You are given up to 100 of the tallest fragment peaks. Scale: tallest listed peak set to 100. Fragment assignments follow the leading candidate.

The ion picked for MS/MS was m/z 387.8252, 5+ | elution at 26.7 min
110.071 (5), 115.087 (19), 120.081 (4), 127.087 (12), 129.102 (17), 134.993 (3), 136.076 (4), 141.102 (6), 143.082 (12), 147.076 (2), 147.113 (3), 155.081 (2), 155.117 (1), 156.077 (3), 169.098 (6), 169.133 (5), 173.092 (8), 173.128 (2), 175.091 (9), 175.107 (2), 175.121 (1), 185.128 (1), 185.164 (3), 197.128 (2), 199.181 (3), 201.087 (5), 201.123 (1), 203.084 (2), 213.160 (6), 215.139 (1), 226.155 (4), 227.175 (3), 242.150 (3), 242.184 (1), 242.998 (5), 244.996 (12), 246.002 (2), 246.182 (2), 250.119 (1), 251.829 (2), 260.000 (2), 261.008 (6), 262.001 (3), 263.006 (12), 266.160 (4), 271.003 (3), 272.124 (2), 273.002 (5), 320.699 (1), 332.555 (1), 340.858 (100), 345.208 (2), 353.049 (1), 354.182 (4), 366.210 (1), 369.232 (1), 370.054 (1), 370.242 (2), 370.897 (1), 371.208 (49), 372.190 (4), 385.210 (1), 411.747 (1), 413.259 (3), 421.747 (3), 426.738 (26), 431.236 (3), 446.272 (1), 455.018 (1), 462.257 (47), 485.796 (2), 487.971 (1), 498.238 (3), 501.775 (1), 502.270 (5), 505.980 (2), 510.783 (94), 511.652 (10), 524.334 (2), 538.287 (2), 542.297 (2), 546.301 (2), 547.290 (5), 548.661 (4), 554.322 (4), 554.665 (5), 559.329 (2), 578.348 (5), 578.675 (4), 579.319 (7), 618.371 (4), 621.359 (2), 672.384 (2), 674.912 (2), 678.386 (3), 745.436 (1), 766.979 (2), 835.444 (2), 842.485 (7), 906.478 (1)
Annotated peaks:
147.076: y1 +Q
431.236: y4 +GRA
559.329: y5 +K
745.436: y7 +SV
842.485: y8 +P
421.747: y8^2+
485.796: y9^2+ +K
554.322: y10^2+ +H
618.371: y11^2+ +K
674.912: y12^2+ +I
487.971: y13^3+ +L
766.979: y14^2+ +A
511.652: y14^3+
554.665: y15^3+ +E
578.348: y16^3+ +A
203.084: b2 +AM
201.087: y2-NH3
542.297: y5-NH3
175.091: a2
110.071: immonium H
Possible sequences:
#1 AMAEALIKHKPSVKGRAQ - 0.90
Modifications: none
Chemical formula: C84H147N27O23S
Calculated mass: 1934.0884 Da
Precursor error: +0.6 ppm
Backbone bonds with an ion: 13 of 17
Protein's organism: Homo sapiens
Residues the ladder does not order: A1-M2, S12-V13, G15-A17

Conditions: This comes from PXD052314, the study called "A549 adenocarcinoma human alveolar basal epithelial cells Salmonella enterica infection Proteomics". The study covers Escherichia coli and Homo sapiens. The study asks whether proteasome-derived peptides act as antimicrobial defense peptides and how proteasome composition changes during bacterial infection. A549 lung epithelial cells were infected with Salmonella enterica for 1 or 4 hours in triplicate and analysed by whole-cell shotgun proteomics, peptidomics of proteasome-derived peptides (MAPP) and proteasome pull-down proteomics. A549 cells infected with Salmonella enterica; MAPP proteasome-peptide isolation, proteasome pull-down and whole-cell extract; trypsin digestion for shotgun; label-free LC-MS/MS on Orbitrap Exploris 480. Sample details: strain: A549; material: cells. Was there a digestion step? No, the peptides were measured without protease treatment. The spectra come from Orbitrap Exploris 480, and fragmentation was by HCD.